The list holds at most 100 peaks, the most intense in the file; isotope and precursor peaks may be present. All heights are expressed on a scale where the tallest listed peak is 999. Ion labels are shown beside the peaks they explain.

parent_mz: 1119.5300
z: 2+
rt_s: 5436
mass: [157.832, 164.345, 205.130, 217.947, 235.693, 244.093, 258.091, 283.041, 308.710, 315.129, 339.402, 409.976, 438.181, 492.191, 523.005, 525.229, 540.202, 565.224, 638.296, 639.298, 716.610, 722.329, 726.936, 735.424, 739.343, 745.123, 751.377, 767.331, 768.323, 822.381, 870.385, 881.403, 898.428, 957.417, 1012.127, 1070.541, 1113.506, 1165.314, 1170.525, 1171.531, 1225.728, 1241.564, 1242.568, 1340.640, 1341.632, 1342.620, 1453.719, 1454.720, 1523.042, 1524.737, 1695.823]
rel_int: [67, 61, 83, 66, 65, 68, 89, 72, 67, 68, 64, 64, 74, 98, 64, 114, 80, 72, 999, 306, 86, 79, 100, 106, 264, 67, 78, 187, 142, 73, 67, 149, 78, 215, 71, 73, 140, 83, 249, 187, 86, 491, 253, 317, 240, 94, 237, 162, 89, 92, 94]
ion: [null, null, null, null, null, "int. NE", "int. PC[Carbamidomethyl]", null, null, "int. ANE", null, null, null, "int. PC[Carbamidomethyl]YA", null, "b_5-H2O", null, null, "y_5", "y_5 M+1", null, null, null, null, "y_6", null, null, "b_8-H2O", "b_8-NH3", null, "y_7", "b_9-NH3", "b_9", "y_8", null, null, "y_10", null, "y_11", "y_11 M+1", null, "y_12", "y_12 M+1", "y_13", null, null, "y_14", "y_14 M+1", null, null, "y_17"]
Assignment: EVANEGNALVAGGVSMTPC[Carbamidomethyl]YAK (almost certain)
Mods: carbamidomethylation on C19
Formula: C94H152N26O33S2
Monoisotopic mass: 2237.0457 Da
Cleavages seen: 10 of 21
Measured neutral mass: 2237.045 Da

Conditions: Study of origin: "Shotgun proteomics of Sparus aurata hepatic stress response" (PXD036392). The biological material was derived from Sparus aurata. Sample conditions: material: liver; trial: hypoxia; time: 48 h. The protease here was trypsin. MS used: Q Exactive.